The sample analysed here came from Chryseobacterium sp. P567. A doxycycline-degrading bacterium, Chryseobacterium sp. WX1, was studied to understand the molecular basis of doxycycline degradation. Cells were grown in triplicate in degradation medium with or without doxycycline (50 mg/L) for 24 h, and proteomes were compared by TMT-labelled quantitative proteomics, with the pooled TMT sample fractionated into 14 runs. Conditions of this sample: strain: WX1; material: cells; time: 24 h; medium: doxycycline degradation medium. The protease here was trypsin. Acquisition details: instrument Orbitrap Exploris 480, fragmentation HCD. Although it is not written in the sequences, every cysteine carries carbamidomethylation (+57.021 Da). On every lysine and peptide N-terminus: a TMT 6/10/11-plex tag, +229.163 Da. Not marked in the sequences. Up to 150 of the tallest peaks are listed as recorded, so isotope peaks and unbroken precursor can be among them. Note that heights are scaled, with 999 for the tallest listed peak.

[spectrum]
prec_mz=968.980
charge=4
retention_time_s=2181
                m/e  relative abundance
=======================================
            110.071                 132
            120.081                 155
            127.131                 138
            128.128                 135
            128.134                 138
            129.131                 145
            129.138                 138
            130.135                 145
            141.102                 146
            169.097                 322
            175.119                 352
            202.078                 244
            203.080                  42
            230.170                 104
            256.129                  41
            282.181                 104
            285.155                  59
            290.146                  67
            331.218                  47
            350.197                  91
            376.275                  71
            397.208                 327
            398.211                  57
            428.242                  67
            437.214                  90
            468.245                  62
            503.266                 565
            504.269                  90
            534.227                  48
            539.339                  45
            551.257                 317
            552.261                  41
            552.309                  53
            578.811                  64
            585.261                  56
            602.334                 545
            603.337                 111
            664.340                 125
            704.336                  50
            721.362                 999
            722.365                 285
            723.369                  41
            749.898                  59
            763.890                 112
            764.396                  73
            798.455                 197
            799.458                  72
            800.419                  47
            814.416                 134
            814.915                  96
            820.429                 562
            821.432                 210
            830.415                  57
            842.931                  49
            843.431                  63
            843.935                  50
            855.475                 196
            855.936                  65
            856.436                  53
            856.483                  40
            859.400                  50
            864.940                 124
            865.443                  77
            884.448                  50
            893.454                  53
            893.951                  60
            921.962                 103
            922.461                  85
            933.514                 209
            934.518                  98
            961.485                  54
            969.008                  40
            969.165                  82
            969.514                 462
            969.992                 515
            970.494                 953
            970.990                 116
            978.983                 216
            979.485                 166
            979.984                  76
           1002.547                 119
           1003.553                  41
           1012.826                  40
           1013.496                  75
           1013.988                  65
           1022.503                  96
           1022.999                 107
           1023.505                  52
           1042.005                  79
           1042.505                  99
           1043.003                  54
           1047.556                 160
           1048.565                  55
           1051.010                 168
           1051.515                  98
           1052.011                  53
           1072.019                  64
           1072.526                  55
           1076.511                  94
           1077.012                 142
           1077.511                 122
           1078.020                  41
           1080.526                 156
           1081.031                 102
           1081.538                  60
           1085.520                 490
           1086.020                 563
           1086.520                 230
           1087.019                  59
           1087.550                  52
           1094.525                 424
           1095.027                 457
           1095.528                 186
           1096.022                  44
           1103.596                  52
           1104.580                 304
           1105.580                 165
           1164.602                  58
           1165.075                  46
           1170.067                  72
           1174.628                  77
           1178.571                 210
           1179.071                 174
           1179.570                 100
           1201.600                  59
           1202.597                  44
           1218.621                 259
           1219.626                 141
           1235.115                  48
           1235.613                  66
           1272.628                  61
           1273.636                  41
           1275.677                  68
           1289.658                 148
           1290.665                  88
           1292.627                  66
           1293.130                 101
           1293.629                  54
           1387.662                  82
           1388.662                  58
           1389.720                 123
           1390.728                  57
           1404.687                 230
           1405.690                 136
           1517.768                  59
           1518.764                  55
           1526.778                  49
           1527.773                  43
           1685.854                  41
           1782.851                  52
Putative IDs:
#1 TGDVPVGFTATNHTTGGNSGSPALDANGNLVGLNFDR | very high, 99%
Modifications: only the fixed ones
Elemental formula: C162[13C]4H259N48[15N]O58
Intensity explained: 79%
Bond coverage: 33 of 36
Residues whose order the peaks leave open: G2-D3, P5-V6, P22-A23
Annotated peaks: y_1 +R (175.119) | y_2 +D (290.146) | y_3 +F (437.214) | y_4 +N (551.257) | y_5 +L (664.340) | y_6 +G (721.362) | y_7 +V (820.429) | y_8 +L (933.514) | y_9 +N (1047.556) | y_10 +G (1104.580) | y_11 +N (1218.621) | y_12 +A (1289.658) | y_13 +D (1404.687) | y_14 +L (1517.768) | y_16 +PA (1685.854) | y_16^2+ (843.431) | b_1 +T (331.218) | b_3 +GD (503.266) | b_4 +V (602.334) | b_6 +PV (798.455) | b_7 +G (855.475) | b_8 +F (1002.547) | b_9 +T (1103.596) | b_10 +A (1174.628) | b_11 +T (1275.677) | b_12 +N (1389.720) | b_13 +H (1526.778) | b_13^2+ (763.890) | b_14^2+ +T (814.416) | b_15^2+ +T (864.940) | b_16^2+ +G (893.454) | b_17^2+ +G (921.962) | b_18^2+ +N (978.983) | b_19^2+ +S (1022.503) | b_20^2+ +G (1051.010) | b_21^2+ +S (1094.525) | b_23^2+ +PA (1178.571) | b_24^2+ +L (1235.115) | b_25^2+ +D (1292.627) | y_4-NH3 (534.227) | y_6-NH3 (704.336) | y_10-NH3 (1087.550) | y_11-NH3 (1201.600) | y_12-NH3 (1272.628) | y_13-NH3 (1387.662) | b_15-H2O^2+ (855.936) | b_16-H2O^2+ (884.448) | b_19-H2O^2+ (1013.496) | b_20-H2O^2+ (1042.005) | b_21-H2O^2+ (1085.520) | b_23-NH3^2+ (1170.067) | internal PA-CO (141.102) | internal PA (169.097) | internal SPA (256.129) | internal PAL (282.181) | internal GNL (285.155) | internal PALD (397.208) | internal PALDA (468.245) | Imm-H (110.071) | Imm-F (120.081) | whole tag (230.170) | reporter (127.131) | reporter (128.128) | reporter (128.134) | reporter (129.131) | reporter (129.138) | reporter (130.135) | internal PALD isotope (398.211) | b_3 isotope (504.269) | y_4 isotope (552.261) | b_4 isotope (603.337) | y_6 isotope (722.365) | y_6 2nd isotope (723.369) | b_13^2+ isotope (764.396) | b_6 isotope (799.458) | b_14^2+ isotope (814.915) | y_7 isotope (821.432) | y_16^2+ isotope (843.935) | b_15-H2O^2+ isotope (856.436) | b_7 isotope (856.483) | b_15^2+ isotope (865.443) | b_16^2+ isotope (893.951) | b_17^2+ isotope (922.461) | y_8 isotope (934.518) | b_18^2+ isotope (979.485) | b_18^2+ 2nd isotope (979.984) | b_8 isotope (1003.553) | b_19^2+ isotope (1022.999) | b_19^2+ 2nd isotope (1023.505) | b_20-H2O^2+ isotope (1042.505) | b_20-H2O^2+ 2nd isotope (1043.003) | y_9 isotope (1048.565) | b_20^2+ isotope (1051.515) | b_20^2+ 2nd isotope (1052.011) | b_21-H2O^2+ isotope (1086.020) | b_21-H2O^2+ 2nd isotope (1086.520) | b_21-H2O^2+ 3rd isotope (1087.019) | b_21^2+ isotope (1095.027) | b_21^2+ 2nd isotope (1095.528) | b_21^2+ 3rd isotope (1096.022) | y_10 isotope (1105.580) | b_23^2+ isotope (1179.071) | b_23^2+ 2nd isotope (1179.570) | y_11-NH3 isotope (1202.597) | y_11 isotope (1219.626) | b_24^2+ isotope (1235.613) | y_12-NH3 isotope (1273.636) | y_12 isotope (1290.665) | b_25^2+ isotope (1293.130) | b_25^2+ 2nd isotope (1293.629) | y_13-NH3 isotope (1388.662) | b_12 isotope (1390.728) | y_13 isotope (1405.690) | y_14 isotope (1518.764) | b_13 isotope (1527.773)